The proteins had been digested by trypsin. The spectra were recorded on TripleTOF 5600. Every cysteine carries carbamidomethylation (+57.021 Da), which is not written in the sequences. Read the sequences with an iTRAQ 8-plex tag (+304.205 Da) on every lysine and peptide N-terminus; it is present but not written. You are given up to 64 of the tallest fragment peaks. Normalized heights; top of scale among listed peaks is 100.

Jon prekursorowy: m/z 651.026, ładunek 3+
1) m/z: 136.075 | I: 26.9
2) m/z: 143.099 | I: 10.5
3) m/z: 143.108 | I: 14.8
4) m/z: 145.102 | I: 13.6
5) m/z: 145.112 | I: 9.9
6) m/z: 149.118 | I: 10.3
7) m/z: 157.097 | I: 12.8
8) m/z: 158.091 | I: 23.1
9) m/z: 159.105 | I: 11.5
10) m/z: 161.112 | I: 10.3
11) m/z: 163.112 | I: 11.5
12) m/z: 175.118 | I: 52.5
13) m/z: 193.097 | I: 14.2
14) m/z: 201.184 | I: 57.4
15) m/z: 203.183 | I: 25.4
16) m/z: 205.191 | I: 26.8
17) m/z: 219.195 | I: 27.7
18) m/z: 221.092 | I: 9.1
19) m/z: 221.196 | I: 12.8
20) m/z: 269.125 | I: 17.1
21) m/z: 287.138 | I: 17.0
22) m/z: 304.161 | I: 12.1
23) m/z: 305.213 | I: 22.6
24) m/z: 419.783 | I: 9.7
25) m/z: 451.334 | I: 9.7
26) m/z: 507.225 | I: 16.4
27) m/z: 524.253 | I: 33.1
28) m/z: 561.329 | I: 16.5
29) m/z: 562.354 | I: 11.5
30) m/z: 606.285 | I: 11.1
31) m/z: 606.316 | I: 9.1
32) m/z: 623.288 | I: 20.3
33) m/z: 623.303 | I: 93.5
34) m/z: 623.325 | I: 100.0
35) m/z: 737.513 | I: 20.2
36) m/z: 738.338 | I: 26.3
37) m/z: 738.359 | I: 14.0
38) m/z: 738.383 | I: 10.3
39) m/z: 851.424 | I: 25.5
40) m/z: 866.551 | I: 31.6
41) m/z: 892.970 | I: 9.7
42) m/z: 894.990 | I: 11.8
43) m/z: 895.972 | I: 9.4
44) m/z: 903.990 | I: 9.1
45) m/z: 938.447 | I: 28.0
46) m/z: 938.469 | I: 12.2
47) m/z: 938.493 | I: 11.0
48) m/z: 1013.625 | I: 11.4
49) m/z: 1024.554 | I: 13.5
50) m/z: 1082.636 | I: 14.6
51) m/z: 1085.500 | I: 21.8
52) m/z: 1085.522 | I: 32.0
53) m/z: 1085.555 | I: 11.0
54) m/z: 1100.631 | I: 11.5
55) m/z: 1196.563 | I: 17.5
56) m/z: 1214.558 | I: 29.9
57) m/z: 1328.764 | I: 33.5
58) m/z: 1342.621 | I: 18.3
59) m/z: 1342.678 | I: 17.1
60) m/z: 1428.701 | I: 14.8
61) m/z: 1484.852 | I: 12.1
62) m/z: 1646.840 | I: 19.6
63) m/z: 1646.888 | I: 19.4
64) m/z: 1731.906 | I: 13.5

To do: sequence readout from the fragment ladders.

Since the precursor at m/z 651.026 has charge 3+, its neutral mass is 1950.056 Da.

y series, C-terminal end first, starting from the mass of water plus a proton (19.018):
y1 175.118: +156.100 = R
y2 304.161: +129.043 = E
y4 524.253: +220.092 = a gap that may be G + Y (this step gives no order)
y5 623.325: +99.072 = V
y6 738.338: +115.013 = D
y7 851.424: +113.086 = L/I
y8 938.447: +87.023 = S
y9 1085.522: +147.075 = F
y10 1214.558: +129.036 = E
Delta mass, final y ion to intact peptide (MH+): 736.51 = K(+304.21) with the terminal +304.21

b series, reading in from the N-terminus, initial value a proton (1.007):
b1 737.513: +736.506 = K(+304.21) with the terminal +304.21
b2 866.551: +129.038 = E
b3 1013.625: +147.074 = F
b ion 1328.764: +315.139 = a gap that may be E + W (this step gives no order)
b ion 1484.852: +156.088 = a gap that may be R, or G + V (this step gives no order)
Going from the last b ion to the whole peptide (MH+ minus water): 448.20 = a gap that this step does not resolve

Between the cleavages of b 1484.852 and y 524.253, by the precursor mass: 57.03 = G
Between the cleavages of b 1484.852 and y 304.161, by the precursor mass: 163.06 = Y

The peptide KEFSIDVGYER is the match, with a theoretical mass of 1950.067 Da. These steps cannot tell L from I.

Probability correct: 0.99
Explained peaks: y5+ at 623.325, y1+ at 175.118, b6+ at 1328.764, y4+ at 524.253, y9+ at 1085.522, b2+ at 866.551, y10+ at 1214.558, y8+ at 938.447, imm(Y) at 136.075, y6+ at 738.338, y7+ at 851.424, y1-NH3+ at 158.091, whole tag at 305.213, b1+ at 737.513, y10-H2O+ at 1196.563, y2-NH3+ at 287.138, y4-NH3+ at 507.225, b4-H2O+ at 1082.636, internal-GY-CO at 193.097, internal-VG at 157.097, y2+ at 304.161, b8+ at 1484.852, b3+ at 1013.625, y5-NH3+ at 606.285, internal-GY at 221.092